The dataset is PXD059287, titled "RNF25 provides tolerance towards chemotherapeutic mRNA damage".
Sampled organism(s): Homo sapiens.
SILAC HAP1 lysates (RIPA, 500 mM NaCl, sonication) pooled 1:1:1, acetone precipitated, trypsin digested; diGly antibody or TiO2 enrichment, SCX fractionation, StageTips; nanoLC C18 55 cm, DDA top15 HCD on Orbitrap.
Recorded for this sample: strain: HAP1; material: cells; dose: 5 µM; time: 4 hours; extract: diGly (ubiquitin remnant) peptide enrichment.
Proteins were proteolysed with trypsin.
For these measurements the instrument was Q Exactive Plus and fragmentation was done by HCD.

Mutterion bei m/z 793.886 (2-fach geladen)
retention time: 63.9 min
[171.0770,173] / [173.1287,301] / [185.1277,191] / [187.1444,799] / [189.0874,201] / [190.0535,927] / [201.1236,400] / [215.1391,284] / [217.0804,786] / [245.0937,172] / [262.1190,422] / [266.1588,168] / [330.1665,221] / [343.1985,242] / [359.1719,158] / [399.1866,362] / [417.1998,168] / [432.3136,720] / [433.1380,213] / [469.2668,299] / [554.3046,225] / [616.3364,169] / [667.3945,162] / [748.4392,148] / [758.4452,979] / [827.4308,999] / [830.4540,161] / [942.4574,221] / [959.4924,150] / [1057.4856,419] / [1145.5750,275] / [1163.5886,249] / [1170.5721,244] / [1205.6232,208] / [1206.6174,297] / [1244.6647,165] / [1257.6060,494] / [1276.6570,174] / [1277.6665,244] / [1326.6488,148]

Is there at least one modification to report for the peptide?
Yes, this peptide carries a heavy SILAC label on K13.

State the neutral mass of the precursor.
It comes to 1585.757 Da, via (m/z − 1.00728) × 2.

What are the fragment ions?
469.2668 y3 +WQK[Label:13C(6)15N(2)], 616.3364 y4 +F, 827.4308 y6 +PN, 942.4574 y7 +D, 1057.4856 y8 +D, 1170.5721 y9 +L, 1257.6060 y10 +S, 217.0804 b2 +TD, 330.1665 b3 +I, 417.1998 b4 +S, 266.1588 y2-17, 399.1866 b4-18, 189.0874 a2, 359.1719 PNF internal

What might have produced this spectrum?
TDISLDDPNFWQK[Label:13C(6)15N(2)] (confidence 99%)

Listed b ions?
b2, b3 and b4.

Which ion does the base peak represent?
The peak at m/z 827.4308 is the ion y6, which here means the last 6 residues (PNFWQK), charge 1+.

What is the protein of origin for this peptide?
Chromodomain-helicase-DNA-binding protein 6 (CHD6, Q8TD26), residues 1013 to 1025; it is shared, with other genes numbering 3.